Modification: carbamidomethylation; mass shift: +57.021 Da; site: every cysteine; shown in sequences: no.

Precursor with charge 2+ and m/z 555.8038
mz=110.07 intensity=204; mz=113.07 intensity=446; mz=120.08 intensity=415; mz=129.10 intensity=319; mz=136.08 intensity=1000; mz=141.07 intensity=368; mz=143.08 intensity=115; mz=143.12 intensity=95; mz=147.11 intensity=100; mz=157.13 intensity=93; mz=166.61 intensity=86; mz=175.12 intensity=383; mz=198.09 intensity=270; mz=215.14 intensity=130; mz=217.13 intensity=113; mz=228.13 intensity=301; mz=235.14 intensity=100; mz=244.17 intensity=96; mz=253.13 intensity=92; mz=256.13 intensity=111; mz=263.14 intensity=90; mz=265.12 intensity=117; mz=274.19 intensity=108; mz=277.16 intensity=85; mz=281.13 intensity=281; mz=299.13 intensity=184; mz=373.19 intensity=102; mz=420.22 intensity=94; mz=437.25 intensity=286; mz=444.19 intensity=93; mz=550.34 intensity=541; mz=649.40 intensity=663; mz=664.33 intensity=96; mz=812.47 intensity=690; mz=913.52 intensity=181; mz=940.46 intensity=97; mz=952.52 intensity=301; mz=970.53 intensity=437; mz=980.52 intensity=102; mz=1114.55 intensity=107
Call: (+43.01)-PGTYVIYVR, 0.99
Formula: C52H79N13O14; Calculated mass: 1109.5869 Da; Mass error: +5.5 ppm; Species: Homo sapiens; Order not shown by the fragments: none
Labelled peaks: y1+ = 175.12, y2+ = 274.19, y3+ = 437.25, y4+ = 550.34, y5+ = 649.40, y6+ = 812.47, y7+ = 913.52, y8+ = 970.53, b1+ = 141.07, b2+ = 198.09, b3+ = 299.13, y3-NH3+ = 420.22, y8-H2O+ = 952.52, b3-H2O+ = 281.13, b4-H2O+ = 444.19, a1+ = 113.07, int YV-CO = 235.14, int YV = 263.14, int TY = 265.12, int IY = 277.16, immonium Y = 136.08

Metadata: Biological source: Homo sapiens. The sample was digested using trypsin. Fragmentation technique: HCD.